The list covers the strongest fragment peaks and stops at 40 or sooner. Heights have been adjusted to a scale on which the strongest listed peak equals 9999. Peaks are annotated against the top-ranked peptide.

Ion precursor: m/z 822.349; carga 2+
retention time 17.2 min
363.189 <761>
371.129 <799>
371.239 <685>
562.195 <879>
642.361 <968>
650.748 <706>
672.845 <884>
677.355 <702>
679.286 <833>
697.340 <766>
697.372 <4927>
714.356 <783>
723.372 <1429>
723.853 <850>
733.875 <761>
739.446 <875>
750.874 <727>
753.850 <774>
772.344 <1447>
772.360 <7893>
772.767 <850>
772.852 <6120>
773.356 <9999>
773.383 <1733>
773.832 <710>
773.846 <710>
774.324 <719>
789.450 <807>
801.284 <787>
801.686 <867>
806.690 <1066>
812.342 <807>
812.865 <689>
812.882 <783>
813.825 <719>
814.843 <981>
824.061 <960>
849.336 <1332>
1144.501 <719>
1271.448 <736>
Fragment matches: 697.372 y6, 562.195 b6-H2O, 849.336 b9-H3PO4, 773.356 p-H3PO4^2, 813.825 p-NH3^2
Call: GC(+57.02)TSSSSLS(+79.97)PPRGDR
Match confidence: 55%
Close rivals: anything else (45%)
Neutral mass: 1642.683 Da

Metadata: This one is from Homo sapiens. Conditions of this sample: strain: HEK293T; material: cell lysate; extract: TiO2 phosphopeptide enrichment; genotype: GFP only (control). The peptides come from proteins digested with trypsin.